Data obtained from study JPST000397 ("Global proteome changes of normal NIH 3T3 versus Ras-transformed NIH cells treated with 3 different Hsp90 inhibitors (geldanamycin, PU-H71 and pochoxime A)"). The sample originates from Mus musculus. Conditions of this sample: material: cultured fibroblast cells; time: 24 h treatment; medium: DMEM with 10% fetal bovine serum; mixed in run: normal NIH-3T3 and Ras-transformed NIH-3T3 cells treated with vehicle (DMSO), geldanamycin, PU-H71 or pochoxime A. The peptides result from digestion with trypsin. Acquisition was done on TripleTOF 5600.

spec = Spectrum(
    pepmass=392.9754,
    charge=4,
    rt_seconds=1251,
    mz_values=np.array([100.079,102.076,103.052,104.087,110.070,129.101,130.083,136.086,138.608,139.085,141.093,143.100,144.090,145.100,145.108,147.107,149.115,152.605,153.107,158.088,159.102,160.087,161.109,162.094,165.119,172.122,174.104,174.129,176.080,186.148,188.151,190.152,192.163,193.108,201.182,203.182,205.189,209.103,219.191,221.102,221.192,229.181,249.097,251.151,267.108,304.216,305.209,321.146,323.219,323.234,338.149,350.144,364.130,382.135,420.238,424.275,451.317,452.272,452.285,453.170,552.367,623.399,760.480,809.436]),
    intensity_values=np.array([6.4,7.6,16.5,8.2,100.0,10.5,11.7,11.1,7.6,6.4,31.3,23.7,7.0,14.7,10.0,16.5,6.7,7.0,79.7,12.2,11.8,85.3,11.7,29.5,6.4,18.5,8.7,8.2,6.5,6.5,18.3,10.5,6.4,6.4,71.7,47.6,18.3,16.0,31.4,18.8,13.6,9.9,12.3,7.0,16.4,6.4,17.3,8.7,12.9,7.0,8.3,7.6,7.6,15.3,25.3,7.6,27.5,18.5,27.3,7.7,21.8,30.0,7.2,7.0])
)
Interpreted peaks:
m/z 451.317: y_1 +K[iTRAQ8plex]
m/z 552.367: y_2 +T
m/z 623.399: y_3 +A
m/z 452.285: b_1 +[iTRAQ8plex]-F
m/z 809.436: b_4 +IDE
m/z 110.070: immonium H
Call: [iTRAQ8plex]-FIDEHATK[iTRAQ8plex]
Confidence: confident
PTMs: an iTRAQ 8-plex tag on the N-terminus and an iTRAQ 8-plex tag on K8
Chemical formula: C57[13C]14H113N17[15N]2O20
Precursor mass error: -6.0 ppm
Matched intensity: 18%
From protein: Protein disulfide-isomerase A4 (Pdia4, P08003)
Residues: 623-630
Observed mass: 1567.872 Da